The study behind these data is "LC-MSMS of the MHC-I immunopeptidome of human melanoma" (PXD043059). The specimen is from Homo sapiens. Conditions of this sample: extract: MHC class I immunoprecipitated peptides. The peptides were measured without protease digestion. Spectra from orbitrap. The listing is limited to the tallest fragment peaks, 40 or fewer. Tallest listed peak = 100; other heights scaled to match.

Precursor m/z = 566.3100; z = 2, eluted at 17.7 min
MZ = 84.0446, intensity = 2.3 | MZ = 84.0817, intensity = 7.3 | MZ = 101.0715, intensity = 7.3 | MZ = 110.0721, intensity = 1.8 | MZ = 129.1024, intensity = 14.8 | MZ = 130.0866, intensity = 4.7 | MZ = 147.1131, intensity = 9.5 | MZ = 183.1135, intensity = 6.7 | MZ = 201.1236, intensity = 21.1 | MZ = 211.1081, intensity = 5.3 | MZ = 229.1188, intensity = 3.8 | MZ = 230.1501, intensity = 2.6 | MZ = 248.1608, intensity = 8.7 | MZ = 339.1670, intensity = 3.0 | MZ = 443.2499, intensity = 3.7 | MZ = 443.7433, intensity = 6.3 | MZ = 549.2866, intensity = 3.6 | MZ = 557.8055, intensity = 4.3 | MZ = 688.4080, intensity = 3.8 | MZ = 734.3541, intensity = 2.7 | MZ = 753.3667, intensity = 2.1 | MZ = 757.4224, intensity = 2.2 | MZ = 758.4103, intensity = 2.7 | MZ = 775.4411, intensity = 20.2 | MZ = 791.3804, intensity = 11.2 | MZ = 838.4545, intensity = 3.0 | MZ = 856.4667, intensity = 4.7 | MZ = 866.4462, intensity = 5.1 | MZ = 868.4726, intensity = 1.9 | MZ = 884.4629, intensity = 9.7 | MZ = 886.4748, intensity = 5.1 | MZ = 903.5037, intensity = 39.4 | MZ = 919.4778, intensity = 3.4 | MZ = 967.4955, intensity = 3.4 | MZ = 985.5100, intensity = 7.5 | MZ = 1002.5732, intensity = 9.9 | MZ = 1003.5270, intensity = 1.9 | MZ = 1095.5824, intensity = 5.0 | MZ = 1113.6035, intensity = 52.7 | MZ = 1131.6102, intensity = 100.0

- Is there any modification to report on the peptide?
  No modification to report.

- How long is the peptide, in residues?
  It has 10 residues.

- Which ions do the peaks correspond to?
  y1 +K (147.1131), y2 +T (248.1608), y6 (688.4080), y7 +S (775.4411), y8 +Q (903.5037), y9 +V (1002.5732), b2 +EV (229.1188), b8 (884.4629), b9 +T (985.5100), y1-H2O (129.1024), y1-NH3 (130.0866), y2-H2O (230.1501), y7-NH3 (758.4103), y8-NH3 (886.4748), y8-H2O++ (443.2499), y8-NH3++ (443.7433), b2-H2O (211.1081), b3-H2O (339.1670), b7-H2O (753.3667), b8-H2O (866.4462), b9-H2O (967.4955), a2 (201.1236), a8 (856.4667), parent (1131.6102), immonium E-H2O (84.0446), immonium K-NH3 (84.0817), immonium Q (101.0715)

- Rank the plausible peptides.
    EVQSNRGLTK	firm

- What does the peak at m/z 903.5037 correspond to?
  The ion y8 gives the peak at m/z 903.5037; it corresponds to the last 8 residues (QSNRGLTK), charge 1+.